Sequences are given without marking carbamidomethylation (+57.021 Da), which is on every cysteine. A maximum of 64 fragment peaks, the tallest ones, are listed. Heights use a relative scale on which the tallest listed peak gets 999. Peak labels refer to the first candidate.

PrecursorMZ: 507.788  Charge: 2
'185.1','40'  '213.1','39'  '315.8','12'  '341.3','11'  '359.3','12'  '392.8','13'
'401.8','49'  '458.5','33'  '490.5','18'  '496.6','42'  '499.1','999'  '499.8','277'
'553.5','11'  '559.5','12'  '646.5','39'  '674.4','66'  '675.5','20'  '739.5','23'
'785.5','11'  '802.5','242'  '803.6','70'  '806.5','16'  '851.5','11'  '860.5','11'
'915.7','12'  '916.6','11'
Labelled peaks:
y6 674.4
y7 +Q 802.5
y7^2 401.8
y8^2 +L 458.5
b2 +VL 213.1
b3 +Q 341.3
b8 860.5
a2 185.1
parent-H2O^2 499.1
y6 13C 675.5
y7 13C 803.6
Top hit: VLQDAYGLK(+8)
Confidence in the match: firm, 99%
Chemical formula: C40[13C]6H75N9[15N]2O14 | Bonds covered: 4 of 8 | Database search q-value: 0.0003 | Species: Staphylococcus aureus | Order taken from the database: D4-L8

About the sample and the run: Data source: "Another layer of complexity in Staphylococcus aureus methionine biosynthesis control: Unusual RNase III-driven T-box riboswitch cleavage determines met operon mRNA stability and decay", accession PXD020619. Sample origin: Staphylococcus aureus subsp. aureus str. Newman. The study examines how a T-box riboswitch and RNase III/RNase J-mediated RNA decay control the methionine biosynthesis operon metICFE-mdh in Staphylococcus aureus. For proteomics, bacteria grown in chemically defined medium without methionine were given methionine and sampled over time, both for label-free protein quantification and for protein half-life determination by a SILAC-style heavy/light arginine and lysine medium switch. Protein cleavage by trypsin. For these spectra the fragmentation method was CID. Fragment masses are of low resolution, good to about 0.5 m/z.